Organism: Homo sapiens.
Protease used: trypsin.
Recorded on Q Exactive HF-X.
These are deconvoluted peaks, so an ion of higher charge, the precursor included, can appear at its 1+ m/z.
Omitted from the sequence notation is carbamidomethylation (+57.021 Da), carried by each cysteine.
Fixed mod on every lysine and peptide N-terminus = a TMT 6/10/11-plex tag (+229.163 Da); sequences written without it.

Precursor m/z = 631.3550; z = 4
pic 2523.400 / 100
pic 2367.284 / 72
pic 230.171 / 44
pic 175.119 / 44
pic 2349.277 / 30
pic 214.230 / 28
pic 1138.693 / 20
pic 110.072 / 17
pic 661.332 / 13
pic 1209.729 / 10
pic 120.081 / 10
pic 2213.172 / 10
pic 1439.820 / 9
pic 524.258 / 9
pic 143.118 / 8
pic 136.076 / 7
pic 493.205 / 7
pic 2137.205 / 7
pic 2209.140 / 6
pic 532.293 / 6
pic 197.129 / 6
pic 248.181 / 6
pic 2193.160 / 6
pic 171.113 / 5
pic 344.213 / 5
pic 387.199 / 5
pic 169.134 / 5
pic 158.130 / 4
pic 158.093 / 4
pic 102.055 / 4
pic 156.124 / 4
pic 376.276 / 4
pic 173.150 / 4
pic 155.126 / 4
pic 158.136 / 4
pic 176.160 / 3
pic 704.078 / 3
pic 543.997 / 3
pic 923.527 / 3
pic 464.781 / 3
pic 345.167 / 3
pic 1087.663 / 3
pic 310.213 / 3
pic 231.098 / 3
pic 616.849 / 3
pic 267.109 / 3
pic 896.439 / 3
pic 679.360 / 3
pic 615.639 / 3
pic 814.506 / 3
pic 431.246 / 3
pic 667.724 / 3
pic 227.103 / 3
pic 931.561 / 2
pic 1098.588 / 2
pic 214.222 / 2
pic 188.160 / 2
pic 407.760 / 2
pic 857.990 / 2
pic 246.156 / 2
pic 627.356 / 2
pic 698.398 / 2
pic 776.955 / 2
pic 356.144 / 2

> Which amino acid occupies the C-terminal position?
R, arginine.

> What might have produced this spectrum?
NSTFSEIFKKEHPDR (very high)

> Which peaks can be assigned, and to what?
102.06 [E immonium], 110.07 [H immonium], 120.08 [F immonium], 158.09 [y1-NH3], 175.12 [y1], 230.17 [intact tag], 344.21 [b1], 387.20 [y3], 431.25 [b2], 524.26 [y4], 532.29 [b3], 679.36 [b4]

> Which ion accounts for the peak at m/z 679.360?
The peak at m/z 679.360 is the ion b4, which here means the first 4 residues (NSTF), charge 1+.